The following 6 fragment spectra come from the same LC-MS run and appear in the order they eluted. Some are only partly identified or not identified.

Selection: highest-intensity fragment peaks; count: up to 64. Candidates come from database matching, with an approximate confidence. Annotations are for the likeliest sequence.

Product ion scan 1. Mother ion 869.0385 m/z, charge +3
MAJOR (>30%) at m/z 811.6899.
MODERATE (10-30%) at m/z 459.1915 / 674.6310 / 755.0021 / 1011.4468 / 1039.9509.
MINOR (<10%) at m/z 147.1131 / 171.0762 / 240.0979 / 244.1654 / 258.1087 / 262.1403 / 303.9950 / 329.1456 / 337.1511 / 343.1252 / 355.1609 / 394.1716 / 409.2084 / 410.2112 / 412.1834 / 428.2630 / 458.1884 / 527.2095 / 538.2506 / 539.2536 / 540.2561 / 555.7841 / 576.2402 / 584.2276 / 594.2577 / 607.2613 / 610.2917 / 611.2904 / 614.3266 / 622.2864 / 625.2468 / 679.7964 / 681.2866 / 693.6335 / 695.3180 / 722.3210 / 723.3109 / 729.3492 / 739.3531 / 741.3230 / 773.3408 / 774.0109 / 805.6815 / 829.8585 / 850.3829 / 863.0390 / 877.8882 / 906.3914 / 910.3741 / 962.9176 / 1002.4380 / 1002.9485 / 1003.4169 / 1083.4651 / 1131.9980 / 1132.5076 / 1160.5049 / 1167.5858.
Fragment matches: y4 = 428.2630 | y6 = 614.3266 | y7 = 729.3492 | y12++ = 622.2864 | y13++ = 679.7964 | y17++ = 877.8882 | y18++ = 906.3914 | y19++ = 962.9176 | y20++ = 1011.4468 | y21++ = 1039.9509 | y22++ = 1083.4651 | y23++ = 1131.9980 | y24++ = 1160.5049 | y24+++ = 774.0109 | y25+++ = 811.6899 | b4 = 343.1252 | b6 = 527.2095 | b7 = 584.2276 | b8 = 681.2866 | y20-H2O++ = 1002.4380 | a3 = 258.1087 | p-H2O+++ = 863.0390 | int. P(ox)GPS = 355.1609 | int. P(ox)GPSG = 412.1834 | y20-H2O++ isotope = 1002.9485 | y23++ isotope = 1132.5076
Best hit: GDP(ox)GPSGPP(ox)GPP(ox)GEDGERGDDGEVGPR
Match confidence: 70%
Runners-up: another sequence or form - 30%
Observed mass: 2604.094 Da

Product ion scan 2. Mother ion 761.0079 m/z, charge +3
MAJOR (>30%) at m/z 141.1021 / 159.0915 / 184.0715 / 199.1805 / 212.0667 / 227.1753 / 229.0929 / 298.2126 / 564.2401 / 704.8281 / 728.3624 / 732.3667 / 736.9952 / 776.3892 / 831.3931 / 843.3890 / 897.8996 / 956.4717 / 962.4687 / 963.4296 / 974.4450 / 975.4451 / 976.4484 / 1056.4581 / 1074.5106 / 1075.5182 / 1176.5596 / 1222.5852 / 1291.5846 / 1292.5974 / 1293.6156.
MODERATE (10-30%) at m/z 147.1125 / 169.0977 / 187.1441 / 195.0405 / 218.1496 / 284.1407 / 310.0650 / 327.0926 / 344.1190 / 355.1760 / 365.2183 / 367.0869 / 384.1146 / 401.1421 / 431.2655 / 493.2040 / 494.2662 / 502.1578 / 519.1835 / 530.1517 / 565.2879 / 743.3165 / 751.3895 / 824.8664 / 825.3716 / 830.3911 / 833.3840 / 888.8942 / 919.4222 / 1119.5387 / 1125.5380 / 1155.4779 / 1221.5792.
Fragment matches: y1 = 147.1125 | y6 = 776.3892 | y7 = 962.4687 | y8 = 1125.5380 | y11++ = 704.8281 | y13++ = 833.3840 | y14++ = 897.8996 | y16++ = 1056.4581 | y17+++ = 736.9952 | b2 = 169.0977 | b3 = 355.1760 | b6 = 743.3165 | b10 = 1155.4779 | y13-NH3++ = 824.8664 | y14-H2O++ = 888.8942 | a2 = 141.1021 | imm. W = 159.0915 | y13-NH3++ isotope = 825.3716
Best hit: APWMEQEGPEYWDEQTRK at M+1
Match confidence: 95%
Runners-up: -
Mods: none; Monoisotopic mass: 2278.9953 Da; Share of listed intensity explained: 24%; Backbone bonds with an ion: 11 of 17; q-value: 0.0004; Observed mass: 2280.002 Da (M+1 peak); Residues the ladder does not order: G8-E10, D13-R17

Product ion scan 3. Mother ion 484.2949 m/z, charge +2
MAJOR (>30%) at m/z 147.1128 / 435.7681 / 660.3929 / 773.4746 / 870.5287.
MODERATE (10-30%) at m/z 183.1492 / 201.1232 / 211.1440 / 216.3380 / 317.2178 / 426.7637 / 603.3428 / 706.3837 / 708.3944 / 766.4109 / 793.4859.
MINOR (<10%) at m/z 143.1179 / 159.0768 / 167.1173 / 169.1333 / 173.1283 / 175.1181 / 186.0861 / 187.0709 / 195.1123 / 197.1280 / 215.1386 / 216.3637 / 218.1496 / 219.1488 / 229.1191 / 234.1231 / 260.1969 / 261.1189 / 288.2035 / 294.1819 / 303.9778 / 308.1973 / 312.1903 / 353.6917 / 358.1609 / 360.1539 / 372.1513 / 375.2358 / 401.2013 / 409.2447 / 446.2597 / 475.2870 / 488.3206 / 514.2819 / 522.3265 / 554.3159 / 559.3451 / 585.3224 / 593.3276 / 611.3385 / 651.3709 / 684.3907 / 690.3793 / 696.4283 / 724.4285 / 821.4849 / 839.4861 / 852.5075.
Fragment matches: y1 = 147.1128 | y2 = 260.1969 | y3 = 317.2178 | y4 = 446.2597 | y5 = 559.3451 | y6 = 660.3929 | y7 = 773.4746 | y8 = 870.5287 | y8++ = 435.7681 | b2 = 195.1123 | b3 = 308.1973 | b4 = 409.2447 | b5 = 522.3265 | b6 = 651.3709 | b7 = 708.3944 | y8-H2O++ = 426.7637 | b7-H2O = 690.3793 | a2 = 167.1173 | p-H2O++ = 475.2870 | int. EG-CO = 159.0768 | int. PL-CO = 183.1492 | int. EG = 187.0709 | int. LT-H2O = 197.1280 | int. PL = 211.1440 | int. LT = 215.1386 | int. PLT-H2O = 294.1819 | int. PLT = 312.1903 | int. TLEG = 401.2013 | int. PLTLE = 554.3159 | int. PLTLEG = 611.3385
Best hit: PPLTLEGIK
Match confidence: 99%
Runners-up: -
Mods: none; Monoisotopic mass: 966.5750 Da; Share of listed intensity explained: 70%; Backbone bonds with an ion: 8 of 8; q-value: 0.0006; Observed mass: 966.575 Da; Cleavage: one end was not made by the enzyme; Residues the ladder does not order: none

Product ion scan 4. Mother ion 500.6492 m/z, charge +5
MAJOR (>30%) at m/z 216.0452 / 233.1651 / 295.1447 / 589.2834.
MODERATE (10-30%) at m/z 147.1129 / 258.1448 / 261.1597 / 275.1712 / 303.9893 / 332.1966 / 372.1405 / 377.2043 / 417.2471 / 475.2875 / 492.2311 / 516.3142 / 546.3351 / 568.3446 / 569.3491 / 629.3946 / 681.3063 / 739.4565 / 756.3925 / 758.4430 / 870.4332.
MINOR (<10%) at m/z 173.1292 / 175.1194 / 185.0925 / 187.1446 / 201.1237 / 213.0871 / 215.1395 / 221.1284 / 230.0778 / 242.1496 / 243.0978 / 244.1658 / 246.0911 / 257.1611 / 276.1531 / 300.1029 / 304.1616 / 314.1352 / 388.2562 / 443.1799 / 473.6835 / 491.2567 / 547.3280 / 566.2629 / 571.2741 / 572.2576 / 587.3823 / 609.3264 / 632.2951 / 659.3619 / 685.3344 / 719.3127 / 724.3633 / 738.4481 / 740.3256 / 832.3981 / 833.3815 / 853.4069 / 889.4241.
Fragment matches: y1 = 147.1129 | y2 = 276.1531 | y3 = 377.2043 | y4 = 492.2311 | y5 = 589.2834 | y5++ = 295.1447 | y2-H2O = 258.1448 | y5-H2O = 571.2741 | y5-NH3 = 572.2576 | y6-NH3 = 685.3344 | int. PDT = 314.1352 | int. PDTE = 443.1799
Best hit: AFDEKLFTFHADIC(cam)TLPDTEK at M+1
Match confidence: 90%
Runners-up: -
Mods: carbamidomethylation on C14; Monoisotopic mass: 2497.1835 Da; Share of listed intensity explained: 31%; Backbone bonds with an ion: 5 of 20; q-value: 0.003; Observed mass: 2498.210 Da (M+1 peak); Residues the ladder does not order: A1-L16

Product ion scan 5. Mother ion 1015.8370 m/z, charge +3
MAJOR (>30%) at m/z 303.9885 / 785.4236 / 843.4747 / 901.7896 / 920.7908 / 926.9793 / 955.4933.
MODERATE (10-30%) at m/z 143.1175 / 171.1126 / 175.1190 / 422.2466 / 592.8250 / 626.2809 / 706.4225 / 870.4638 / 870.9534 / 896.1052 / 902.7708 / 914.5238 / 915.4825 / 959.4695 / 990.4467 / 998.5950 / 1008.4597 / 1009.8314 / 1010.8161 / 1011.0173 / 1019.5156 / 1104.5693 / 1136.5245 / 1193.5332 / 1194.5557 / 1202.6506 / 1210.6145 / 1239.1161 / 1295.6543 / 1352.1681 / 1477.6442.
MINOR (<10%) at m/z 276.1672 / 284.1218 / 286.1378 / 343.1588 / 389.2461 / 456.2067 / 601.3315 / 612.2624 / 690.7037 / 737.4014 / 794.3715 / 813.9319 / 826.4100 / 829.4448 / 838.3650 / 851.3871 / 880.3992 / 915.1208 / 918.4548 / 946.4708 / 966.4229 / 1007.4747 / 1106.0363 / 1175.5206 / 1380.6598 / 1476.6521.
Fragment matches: y1 = 175.1190 | y2 = 276.1672 | y3 = 389.2461 | y6 = 706.4225 | y7 = 843.4747 | y7++ = 422.2466 | y8 = 914.5238 | y11++ = 601.3315 | y15++ = 785.4236 | y16++ = 813.9319 | y17++ = 870.4638 | y18++ = 926.9793 | y19++ = 955.4933 | y20++ = 1019.5156 | y22++ = 1104.5693 | y24++ = 1210.6145 | y25++ = 1239.1161 | y26++ = 1295.6543 | y27++ = 1352.1681 | y28++ = 1380.6598 | y28+++ = 920.7908 | b2 = 171.1126 | b3 = 286.1378 | b4 = 343.1588 | b5 = 456.2067 | b7 = 626.2809 | b9 = 838.3650 | b11 = 1008.4597 | b12 = 1136.5245 | b13 = 1193.5332 | b16 = 1476.6521 | y11-NH3++ = 592.8250 | y18-NH3++ = 918.4548 | y19-H2O++ = 946.4708 | y20-NH3++ = 1011.0173 | b11-H2O = 990.4467 | b13-H2O = 1175.5206 | a2 = 143.1175 | p-H2O+++ = 1009.8314 | int. GP(ox)P(ox) = 284.1218 | b16 isotope = 1477.6442
Best hit: GLDGP(ox)P(ox)GPDGLQGP(ox)P(ox)GPP(ox)GTSSIAHGFLITR
Match confidence: 70%
Runners-up: another sequence or form - 30%
Observed mass: 3044.489 Da

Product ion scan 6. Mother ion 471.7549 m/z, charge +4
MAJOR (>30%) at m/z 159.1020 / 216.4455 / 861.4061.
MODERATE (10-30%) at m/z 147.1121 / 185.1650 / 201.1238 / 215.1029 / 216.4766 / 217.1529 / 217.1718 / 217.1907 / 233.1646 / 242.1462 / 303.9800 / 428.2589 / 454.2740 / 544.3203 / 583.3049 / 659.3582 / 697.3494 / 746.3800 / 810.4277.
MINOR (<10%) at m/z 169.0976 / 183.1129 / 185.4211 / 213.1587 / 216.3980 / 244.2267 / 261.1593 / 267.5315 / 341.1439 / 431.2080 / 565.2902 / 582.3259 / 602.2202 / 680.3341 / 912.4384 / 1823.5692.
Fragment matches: y1 = 147.1121 | y4 = 544.3203 | y5 = 659.3582 | y6 = 746.3800 | y7 = 861.4061 | y7++ = 431.2080 | b5 = 583.3049 | b6 = 697.3494 | b7 = 810.4277 | b5-H2O = 565.2902 | a2 = 201.1238 | int. PEN = 341.1439
Best hit: DLKPENILVDSDFHIK at M+1
Match confidence: 99%
Runners-up: -
Mods: none; Monoisotopic mass: 1881.9836 Da; Share of listed intensity explained: 31%; Backbone bonds with an ion: 8 of 15; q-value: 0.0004; Observed mass: 1882.990 Da (M+1 peak); Residues the ladder does not order: D1-E5, L8-V9, F13-I15

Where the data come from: Biological source: Bos taurus. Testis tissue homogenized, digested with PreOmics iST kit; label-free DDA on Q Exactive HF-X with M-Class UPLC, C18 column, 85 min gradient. Experimental condition: material: testes parenchyma. The proteins underwent trypsin digestion. Dissociation method: HCD.